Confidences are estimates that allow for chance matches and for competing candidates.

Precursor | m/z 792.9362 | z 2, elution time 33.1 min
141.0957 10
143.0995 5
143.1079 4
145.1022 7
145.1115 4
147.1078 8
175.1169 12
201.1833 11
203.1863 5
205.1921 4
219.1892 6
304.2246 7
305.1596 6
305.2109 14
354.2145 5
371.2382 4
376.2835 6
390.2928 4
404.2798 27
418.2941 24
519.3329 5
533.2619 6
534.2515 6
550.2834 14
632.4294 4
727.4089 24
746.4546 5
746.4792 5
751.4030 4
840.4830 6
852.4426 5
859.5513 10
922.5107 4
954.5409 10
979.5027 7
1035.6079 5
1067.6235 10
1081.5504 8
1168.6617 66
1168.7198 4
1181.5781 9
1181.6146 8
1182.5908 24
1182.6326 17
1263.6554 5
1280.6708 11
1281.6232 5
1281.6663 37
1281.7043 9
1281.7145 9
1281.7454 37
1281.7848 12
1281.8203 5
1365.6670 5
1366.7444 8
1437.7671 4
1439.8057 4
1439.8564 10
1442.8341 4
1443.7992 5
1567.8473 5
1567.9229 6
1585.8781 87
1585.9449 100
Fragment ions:
mz,ion
404.28,b1
550.28,y4
305.21,cleaved tag
175.12,y1
1181.61,y10
979.50,y8
305.16,y2-NH3
533.26,y4-NH3
376.28,a1
1035.61,b7
922.51,b6
Rank 1: [+304.2054]-VTTQTSLPMFR
P(correct): 90%
Mass error: -4.4 ppm | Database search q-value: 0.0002 | Protein match: Sorting nexin-1 (Snx1, Q9WV80) | Residues: 167-177 | Observed mass: 1583.858 Da

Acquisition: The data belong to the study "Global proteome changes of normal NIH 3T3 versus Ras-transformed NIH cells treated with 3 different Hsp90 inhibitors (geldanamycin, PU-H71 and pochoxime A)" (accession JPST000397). The specimen is from Mus musculus. For digestion, trypsin was used. The data come from TripleTOF 5600.